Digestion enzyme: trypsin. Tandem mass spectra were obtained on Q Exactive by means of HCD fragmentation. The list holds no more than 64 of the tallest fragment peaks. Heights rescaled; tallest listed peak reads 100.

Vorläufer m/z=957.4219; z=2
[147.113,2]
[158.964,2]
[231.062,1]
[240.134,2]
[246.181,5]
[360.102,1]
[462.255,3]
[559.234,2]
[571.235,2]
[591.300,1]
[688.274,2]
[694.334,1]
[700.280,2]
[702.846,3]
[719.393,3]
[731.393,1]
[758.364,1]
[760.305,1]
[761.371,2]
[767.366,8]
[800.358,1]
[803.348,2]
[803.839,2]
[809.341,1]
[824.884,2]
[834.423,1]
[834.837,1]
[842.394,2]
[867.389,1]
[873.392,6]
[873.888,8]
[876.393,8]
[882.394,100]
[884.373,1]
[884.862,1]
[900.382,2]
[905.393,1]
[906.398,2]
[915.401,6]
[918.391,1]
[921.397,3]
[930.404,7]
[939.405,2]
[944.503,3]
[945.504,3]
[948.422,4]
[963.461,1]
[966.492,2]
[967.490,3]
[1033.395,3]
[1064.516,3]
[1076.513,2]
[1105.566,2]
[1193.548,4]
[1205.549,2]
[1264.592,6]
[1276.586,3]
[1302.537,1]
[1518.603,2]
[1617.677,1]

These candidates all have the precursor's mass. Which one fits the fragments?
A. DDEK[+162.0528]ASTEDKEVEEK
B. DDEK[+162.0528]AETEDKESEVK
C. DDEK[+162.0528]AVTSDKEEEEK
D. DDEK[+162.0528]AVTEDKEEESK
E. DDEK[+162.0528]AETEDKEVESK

Which one? B, DDEK[+162.0528]AETEDKESEVK. Compare the matched b and y ions: 7 for A, 15 for B, 9 for C, 8 for D and 13 for E.

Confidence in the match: probable
Fragment matches: 147.113 = y1, 231.062 = b2, 246.181 = y2, 360.102 = b3, 462.255 = y4, 591.300 = y5, 719.393 = y6, 834.423 = y7, 834.837 = b13++, 842.394 = y13++, 884.373 = b14++, 948.422 = parent-H2O++, 963.461 = y8, 1064.516 = y9, 1193.548 = y10, 1264.592 = y11